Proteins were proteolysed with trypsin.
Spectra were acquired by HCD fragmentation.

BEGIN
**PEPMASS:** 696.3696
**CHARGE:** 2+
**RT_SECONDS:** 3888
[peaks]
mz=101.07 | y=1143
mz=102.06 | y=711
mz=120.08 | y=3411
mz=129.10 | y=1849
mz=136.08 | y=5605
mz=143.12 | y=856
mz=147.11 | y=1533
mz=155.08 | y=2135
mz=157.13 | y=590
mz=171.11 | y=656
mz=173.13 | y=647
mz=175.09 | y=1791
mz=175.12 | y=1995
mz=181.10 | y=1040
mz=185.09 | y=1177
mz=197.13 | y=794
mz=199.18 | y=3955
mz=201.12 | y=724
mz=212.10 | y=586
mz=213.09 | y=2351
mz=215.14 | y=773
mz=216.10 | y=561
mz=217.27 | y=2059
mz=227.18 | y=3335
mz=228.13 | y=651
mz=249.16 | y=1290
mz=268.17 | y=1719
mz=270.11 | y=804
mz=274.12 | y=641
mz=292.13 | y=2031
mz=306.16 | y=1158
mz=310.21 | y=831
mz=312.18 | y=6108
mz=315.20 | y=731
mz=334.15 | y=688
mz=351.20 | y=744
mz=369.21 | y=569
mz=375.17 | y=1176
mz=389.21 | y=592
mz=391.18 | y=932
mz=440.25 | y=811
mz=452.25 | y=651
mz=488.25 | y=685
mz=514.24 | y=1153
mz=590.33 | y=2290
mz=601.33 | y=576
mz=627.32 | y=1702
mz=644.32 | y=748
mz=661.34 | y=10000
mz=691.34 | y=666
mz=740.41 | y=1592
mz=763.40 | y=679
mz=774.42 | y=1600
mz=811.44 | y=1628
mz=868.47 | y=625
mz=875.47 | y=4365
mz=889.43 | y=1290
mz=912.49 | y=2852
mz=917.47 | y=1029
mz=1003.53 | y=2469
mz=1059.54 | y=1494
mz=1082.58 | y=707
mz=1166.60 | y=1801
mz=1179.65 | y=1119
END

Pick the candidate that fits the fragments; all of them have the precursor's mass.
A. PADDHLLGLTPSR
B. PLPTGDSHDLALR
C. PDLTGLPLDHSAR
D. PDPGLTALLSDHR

D fits best. Ion matches (b and y): 1 for A, 2 for B, 5 for C and 10 for D.

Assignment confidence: very high, 99%
Matched peaks: 175.12 is y1, 185.09 is a2, 213.09 is b2, 268.17 is int(PGL), 270.11 is int(DPG), 292.13 is b3-H2O, 312.18 is y2, 369.21 is int(PGLT), 440.25 is int(PGLTA), 514.24 is y4, 590.33 is y11^2, 627.32 is y5, 740.41 is y6, 811.44 is y7, 912.49 is y8, 1179.65 is y11